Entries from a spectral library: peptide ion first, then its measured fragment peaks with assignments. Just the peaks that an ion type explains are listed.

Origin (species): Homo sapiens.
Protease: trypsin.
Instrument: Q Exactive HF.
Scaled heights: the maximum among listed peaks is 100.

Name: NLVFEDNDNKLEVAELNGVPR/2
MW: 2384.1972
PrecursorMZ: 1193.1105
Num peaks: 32
120.081 23 imm(F)
175.119 33 y1
200.140 76 a2
228.135 100 b2
272.173 65 y2
327.204 85 b3
428.264 28 y4
542.308 34 y5
655.392 36 y6
784.429 23 y7
834.449 11 y15++
855.472 68 y8
891.966 14 y16++
954.546 54 y9
956.492 13 y17++
1021.494 11 y18-NH3++
1030.023 20 y18++
1079.557 25 y19++
1083.587 76 y10
1184.082 14 precursor-H2O++
1184.598 55 precursor-NH3++
1196.672 74 y11
1302.656 11 b11
1324.762 24 y12
1431.679 17 b12
1438.799 30 y13
1553.825 20 y14
1554.818 21 y14 iso1
1667.884 23 y15
1782.899 22 y16
1911.925 19 y17
2059.045 33 y18
Match probability: 99%

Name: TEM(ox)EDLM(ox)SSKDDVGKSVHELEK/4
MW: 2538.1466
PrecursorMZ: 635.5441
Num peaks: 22
110.071 16 imm(H)
129.103 100 y1-H2O
130.087 29 y1-NH3
147.113 49 y1
203.103 89 a2
213.088 13 b2-H2O
231.099 38 b2
258.145 13 y2-H2O
276.156 10 y2
389.241 12 y3
392.114 11 internal M(ox)ED
518.282 11 y4
563.321 13 y10++
655.344 20 y5
678.349 10 y12++
733.384 9 y13-H2O++
754.417 10 y6
829.424 16 y15++
841.446 26 y7
870.943 8 y16-CH4SO++
902.941 8 y16++
1026.566 14 y9
Match probability: 99%